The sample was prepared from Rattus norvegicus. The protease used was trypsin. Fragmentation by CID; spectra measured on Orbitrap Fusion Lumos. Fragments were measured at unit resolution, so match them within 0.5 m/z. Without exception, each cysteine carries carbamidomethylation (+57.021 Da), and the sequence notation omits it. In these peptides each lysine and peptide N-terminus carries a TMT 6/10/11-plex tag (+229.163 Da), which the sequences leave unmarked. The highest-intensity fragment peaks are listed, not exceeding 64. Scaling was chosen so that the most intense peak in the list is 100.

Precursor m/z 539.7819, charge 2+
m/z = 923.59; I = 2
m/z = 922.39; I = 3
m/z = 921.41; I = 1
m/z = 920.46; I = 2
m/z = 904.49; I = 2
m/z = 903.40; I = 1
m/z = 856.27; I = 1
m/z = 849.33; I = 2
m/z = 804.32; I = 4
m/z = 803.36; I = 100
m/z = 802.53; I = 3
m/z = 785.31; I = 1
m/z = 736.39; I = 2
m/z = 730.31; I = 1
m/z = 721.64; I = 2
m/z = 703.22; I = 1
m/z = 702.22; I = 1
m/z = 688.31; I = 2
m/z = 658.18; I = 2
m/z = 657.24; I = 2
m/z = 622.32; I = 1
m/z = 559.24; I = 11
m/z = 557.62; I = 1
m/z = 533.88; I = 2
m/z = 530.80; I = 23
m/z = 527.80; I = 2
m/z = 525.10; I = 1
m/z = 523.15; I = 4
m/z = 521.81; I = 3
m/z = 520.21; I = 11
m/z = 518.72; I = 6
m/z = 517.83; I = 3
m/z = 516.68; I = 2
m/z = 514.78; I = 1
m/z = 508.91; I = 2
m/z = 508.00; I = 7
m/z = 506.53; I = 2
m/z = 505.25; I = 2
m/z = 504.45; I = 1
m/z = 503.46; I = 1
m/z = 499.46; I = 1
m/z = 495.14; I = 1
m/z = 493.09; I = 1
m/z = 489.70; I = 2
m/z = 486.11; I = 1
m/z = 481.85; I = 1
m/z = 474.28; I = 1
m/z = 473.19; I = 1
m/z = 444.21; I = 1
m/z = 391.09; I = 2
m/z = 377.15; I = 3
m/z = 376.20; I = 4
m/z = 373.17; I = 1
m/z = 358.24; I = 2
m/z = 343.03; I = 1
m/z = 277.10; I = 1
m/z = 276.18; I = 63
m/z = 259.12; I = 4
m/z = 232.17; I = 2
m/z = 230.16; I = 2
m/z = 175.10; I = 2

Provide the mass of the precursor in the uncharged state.
That works out to 1077.549 Da: (m/z − 1.00728) × 2.

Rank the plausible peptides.
1) LTDEDTR (0.99)

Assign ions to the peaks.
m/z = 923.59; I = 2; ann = unassigned
m/z = 922.39; I = 3; ann = unassigned
m/z = 921.41; I = 1; ann = unassigned
m/z = 920.46; I = 2; ann = unassigned
m/z = 904.49; I = 2; ann = unassigned
m/z = 903.40; I = 1; ann = unassigned
m/z = 856.27; I = 1; ann = unassigned
m/z = 849.33; I = 2; ann = unassigned
m/z = 804.32; I = 4; ann = b5 M+1
m/z = 803.36; I = 100; ann = b5
m/z = 802.53; I = 3; ann = unassigned
m/z = 785.31; I = 1; ann = unassigned
m/z = 736.39; I = 2; ann = unassigned
m/z = 730.31; I = 1; ann = unassigned
m/z = 721.64; I = 2; ann = unassigned
m/z = 703.22; I = 1; ann = unassigned
m/z = 702.22; I = 1; ann = unassigned
m/z = 688.31; I = 2; ann = b4
m/z = 658.18; I = 2; ann = unassigned
m/z = 657.24; I = 2; ann = unassigned
m/z = 622.32; I = 1; ann = unassigned
m/z = 559.24; I = 11; ann = b3
m/z = 557.62; I = 1; ann = unassigned
m/z = 533.88; I = 2; ann = unassigned
m/z = 530.80; I = 23; ann = precursor-H2O^2
m/z = 527.80; I = 2; ann = unassigned
m/z = 525.10; I = 1; ann = unassigned
m/z = 523.15; I = 4; ann = unassigned
m/z = 521.81; I = 3; ann = unassigned
m/z = 520.21; I = 11; ann = y4
m/z = 518.72; I = 6; ann = unassigned
m/z = 517.83; I = 3; ann = unassigned
m/z = 516.68; I = 2; ann = unassigned
m/z = 514.78; I = 1; ann = unassigned
m/z = 508.91; I = 2; ann = unassigned
m/z = 508.00; I = 7; ann = unassigned
m/z = 506.53; I = 2; ann = unassigned
m/z = 505.25; I = 2; ann = unassigned
m/z = 504.45; I = 1; ann = unassigned
m/z = 503.46; I = 1; ann = unassigned
m/z = 499.46; I = 1; ann = unassigned
m/z = 495.14; I = 1; ann = unassigned
m/z = 493.09; I = 1; ann = unassigned
m/z = 489.70; I = 2; ann = unassigned
m/z = 486.11; I = 1; ann = unassigned
m/z = 481.85; I = 1; ann = unassigned
m/z = 474.28; I = 1; ann = unassigned
m/z = 473.19; I = 1; ann = unassigned
m/z = 444.21; I = 1; ann = unassigned
m/z = 391.09; I = 2; ann = unassigned
m/z = 377.15; I = 3; ann = unassigned
m/z = 376.20; I = 4; ann = unassigned
m/z = 373.17; I = 1; ann = unassigned
m/z = 358.24; I = 2; ann = unassigned
m/z = 343.03; I = 1; ann = unassigned
m/z = 277.10; I = 1; ann = unassigned
m/z = 276.18; I = 63; ann = y2
m/z = 259.12; I = 4; ann = y2-NH3
m/z = 232.17; I = 2; ann = unassigned
m/z = 230.16; I = 2; ann = unassigned
m/z = 175.10; I = 2; ann = y1

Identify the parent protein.
Protein OS-9 (Os9, Q5RKH6), residues 609 to 615; it is shared, with other genes numbering 1.